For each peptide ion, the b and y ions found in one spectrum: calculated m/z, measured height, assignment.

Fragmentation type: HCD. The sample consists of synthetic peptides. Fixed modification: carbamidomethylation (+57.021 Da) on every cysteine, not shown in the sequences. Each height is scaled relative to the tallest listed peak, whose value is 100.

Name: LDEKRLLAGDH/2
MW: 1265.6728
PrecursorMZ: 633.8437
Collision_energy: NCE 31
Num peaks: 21
156.08 100 y1
229.12 4 b2
271.10 7 y2
328.13 11 y3
358.16 1 b3
399.16 12 y4
455.27 10 y8(2+)
512.25 3 y5
519.79 32 y9(2+)
556.31 12 b10(2+)
577.30 9 y10(2+)
625.33 30 y6
642.36 3 b5
755.44 3 b6
781.43 4 y7
868.53 6 b7
909.53 3 y8
939.56 7 b8
996.58 4 b9
1111.61 31 b10
1153.60 2 y10

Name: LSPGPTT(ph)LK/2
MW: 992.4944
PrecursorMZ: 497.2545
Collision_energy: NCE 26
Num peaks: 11
147.11 3 y1
201.12 12 b2
260.20 3 y2
320.16 2 y5(2+)
397.20 100 y7(2+)
440.71 7 y8(2+)
441.21 4 y3
639.31 5 y5
696.33 8 y6
793.39 27 y7
880.42 2 y8

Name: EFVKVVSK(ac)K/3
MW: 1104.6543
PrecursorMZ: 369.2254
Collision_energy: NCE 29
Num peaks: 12
147.11 13 y1
202.63 1 y3(2+)
252.16 2 y4(2+)
277.12 2 b2
317.22 28 y2
365.74 21 y6(2+)
404.25 100 y3
415.28 4 y7(2+)
488.81 2 y8(2+)
503.32 48 y4
602.39 37 y5
730.48 5 y6

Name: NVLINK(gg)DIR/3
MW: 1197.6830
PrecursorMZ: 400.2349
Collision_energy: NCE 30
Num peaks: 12
175.12 22 y1
214.12 22 b2
288.20 100 y2
323.19 7 y4(2+)
327.20 8 b3
380.21 13 y5(2+)
403.23 35 y3
436.75 13 y6(2+)
493.29 4 y7(2+)
645.37 23 y4
759.41 66 y5
872.49 14 y6

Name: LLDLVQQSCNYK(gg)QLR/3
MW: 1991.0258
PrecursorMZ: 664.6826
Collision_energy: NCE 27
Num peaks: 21
175.12 27 y1
227.18 58 b2
288.20 16 y2
342.20 72 b3
416.26 28 y3
455.29 12 b4
548.27 13 y7(2+)
554.35 13 b5
591.79 8 y8(2+)
655.82 41 y9(2+)
658.40 26 y4
719.85 47 y10(2+)
769.38 63 y11(2+)
821.46 11 y5
825.92 30 y12(2+)
883.44 100 y13(2+)
935.51 19 y6
939.98 33 y14(2+)
1095.54 23 y7
1182.57 46 y8
1438.69 14 y10